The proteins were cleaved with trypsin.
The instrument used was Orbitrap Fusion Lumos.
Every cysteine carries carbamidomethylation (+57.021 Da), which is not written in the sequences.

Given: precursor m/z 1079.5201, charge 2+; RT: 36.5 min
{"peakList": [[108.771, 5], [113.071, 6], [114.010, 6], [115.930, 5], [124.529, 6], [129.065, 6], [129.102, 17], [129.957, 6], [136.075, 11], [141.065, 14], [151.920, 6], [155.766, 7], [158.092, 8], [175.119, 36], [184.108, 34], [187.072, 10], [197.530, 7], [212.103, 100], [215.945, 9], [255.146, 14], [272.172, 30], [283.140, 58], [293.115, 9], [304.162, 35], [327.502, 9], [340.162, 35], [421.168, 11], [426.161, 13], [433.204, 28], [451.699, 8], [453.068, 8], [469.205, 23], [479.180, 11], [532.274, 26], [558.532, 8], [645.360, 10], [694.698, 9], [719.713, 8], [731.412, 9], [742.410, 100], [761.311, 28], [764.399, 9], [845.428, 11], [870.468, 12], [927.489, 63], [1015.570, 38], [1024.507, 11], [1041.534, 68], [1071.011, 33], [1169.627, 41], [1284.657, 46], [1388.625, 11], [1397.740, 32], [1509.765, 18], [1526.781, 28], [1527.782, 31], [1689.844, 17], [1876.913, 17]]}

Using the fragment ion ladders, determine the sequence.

Converting the precursor at m/z 1079.5201 (2+) to neutral mass gives 2157.026 Da.

y ions in order from the C-terminus, measured from water plus a proton (19.018):
y1 175.119: +156.101 = R
y2 304.162: +129.043 = E
y3 433.204: +129.042 = E
y4 532.274: +99.070 = V
y5 645.360: +113.086 = L/I
y6 742.410: +97.050 = P
y7 870.468: +128.058 = Q
y8 927.489: +57.021 = G
y9 1041.534: +114.045 = N
y10 1169.627: +128.093 = K
y11 1284.657: +115.030 = D
y12 1397.740: +113.083 = L/I
y13 1526.781: +129.041 = E
y14 1689.844: +163.063 = Y
From the final y ion to the full peptide (MH+): 468.19 = a gap of unknown composition

Starting from a proton (1.007), the b series reads from the N-terminus:
b1 141.065: +140.058 = N with the terminal +26.02
b2 212.103: +71.038 = A
b3 283.140: +71.037 = A
b4 340.162: +57.022 = G
b5 469.205: +129.043 = E
b7 761.311: +292.106 = maybe E + Y; order not shown

matched_peptide = [Delta:H(2)C(2)]-NAAGEYELDKNGQPIVEER; calculated_mass = 2157.034 Da. The mass differences alone cannot distinguish L from I.

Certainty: fairly confident
Fragment assignments:
ion	m/z
y(1) +R	175.119
y(2) +E	304.162
y(3) +E	433.204
y(4) +V	532.274
y(5) +I	645.360
y(6) +P	742.410
y(7) +Q	870.468
y(8) +G	927.489
y(9) +N	1041.534
y(10) +K	1169.627
y(11) +D	1284.657
y(12) +L	1397.740
y(13) +E	1526.781
y(14) +Y	1689.844
y(14)++	845.428
b(1) +[Delta:H(2)C(2)]-N	141.065
b(2) +A	212.103
b(3) +A	283.140
b(4) +G	340.162
b(5) +E	469.205
b(7) +YE	761.311
y(1)-NH3	158.092
y(9)-NH3	1024.507
y(13)-NH3	1509.765
a(1)	113.071
a(2)	184.108
a(3)	255.146
precursor-NH3++	1071.011
internal AG	129.065
internal GE	187.072
internal EY	293.115
internal GEYE	479.180
Y immonium	136.075
y(13) iso1	1527.782